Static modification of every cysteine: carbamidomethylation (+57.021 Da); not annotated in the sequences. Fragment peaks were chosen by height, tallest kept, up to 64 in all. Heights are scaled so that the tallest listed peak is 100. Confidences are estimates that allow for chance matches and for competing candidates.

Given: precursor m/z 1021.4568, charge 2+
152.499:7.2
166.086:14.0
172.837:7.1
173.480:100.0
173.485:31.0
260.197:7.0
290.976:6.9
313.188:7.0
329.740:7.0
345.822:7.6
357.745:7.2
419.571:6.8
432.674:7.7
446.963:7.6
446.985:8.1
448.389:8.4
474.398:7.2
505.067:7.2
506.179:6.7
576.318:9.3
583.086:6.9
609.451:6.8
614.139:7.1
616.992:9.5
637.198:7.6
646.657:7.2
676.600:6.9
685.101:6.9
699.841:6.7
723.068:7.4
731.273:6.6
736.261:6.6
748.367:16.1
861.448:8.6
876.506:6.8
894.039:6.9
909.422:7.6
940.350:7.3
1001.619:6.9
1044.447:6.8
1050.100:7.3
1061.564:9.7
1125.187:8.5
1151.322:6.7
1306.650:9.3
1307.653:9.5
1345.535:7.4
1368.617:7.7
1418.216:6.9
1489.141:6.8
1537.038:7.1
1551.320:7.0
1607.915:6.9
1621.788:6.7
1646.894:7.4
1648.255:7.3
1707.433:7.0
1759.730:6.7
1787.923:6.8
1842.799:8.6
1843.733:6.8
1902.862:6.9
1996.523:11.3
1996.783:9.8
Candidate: VM(ox)DCDVNMSIIGDGCVIK
Match probability: 90%
Modified residues: oxidation on M2 | Chemical formula: C82H140N22O30S4 | Theoretical neutral mass: 2040.8989 Da | Precursor error: +0.1 ppm | Explained intensity: 14% | Species: Chlamydomonas reinhardtii
Fragment annotation:
152.499:7.2 [?]
166.086:14.0 [?]
172.837:7.1 [?]
173.480:100.0 [?]
173.485:31.0 [?]
260.197:7.0 [y2]
290.976:6.9 [?]
313.188:7.0 [?]
329.740:7.0 [?]
345.822:7.6 [?]
357.745:7.2 [?]
419.571:6.8 [?]
432.674:7.7 [?]
446.963:7.6 [?]
446.985:8.1 [?]
448.389:8.4 [?]
474.398:7.2 [?]
505.067:7.2 [?]
506.179:6.7 [?]
576.318:9.3 [y5]
583.086:6.9 [?]
609.451:6.8 [?]
614.139:7.1 [?]
616.992:9.5 [?]
637.198:7.6 [b5]
646.657:7.2 [?]
676.600:6.9 [?]
685.101:6.9 [?]
699.841:6.7 [?]
723.068:7.4 [?]
731.273:6.6 [?]
736.261:6.6 [b6]
748.367:16.1 [y7]
861.448:8.6 [y8]
876.506:6.8 [?]
894.039:6.9 [?]
909.422:7.6 [?]
940.350:7.3 [?]
1001.619:6.9 [?]
1044.447:6.8 [?]
1050.100:7.3 [?]
1061.564:9.7 [y10]
1125.187:8.5 [?]
1151.322:6.7 [?]
1306.650:9.3 [y12]
1307.653:9.5 [y12 iso1]
1345.535:7.4 [?]
1368.617:7.7 [?]
1418.216:6.9 [?]
1489.141:6.8 [?]
1537.038:7.1 [?]
1551.320:7.0 [?]
1607.915:6.9 [?]
1621.788:6.7 [?]
1646.894:7.4 [?]
1648.255:7.3 [?]
1707.433:7.0 [?]
1759.730:6.7 [?]
1787.923:6.8 [?]
1842.799:8.6 [?]
1843.733:6.8 [?]
1902.862:6.9 [?]
1996.523:11.3 [?]
1996.783:9.8 [?]

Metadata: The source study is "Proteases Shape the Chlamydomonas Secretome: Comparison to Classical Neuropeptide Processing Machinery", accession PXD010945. Sample source (organism): Chlamydomonas reinhardtii. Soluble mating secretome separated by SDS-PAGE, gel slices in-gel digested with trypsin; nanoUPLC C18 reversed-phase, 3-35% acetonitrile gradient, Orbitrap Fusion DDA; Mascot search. Conditions of this sample: material: soluble secretome of mating gametes; extract: SDS-PAGE gel slice, tryptic digest. The sample was digested using trypsin. MS/MS on Orbitrap Fusion, fragmentation by HCD.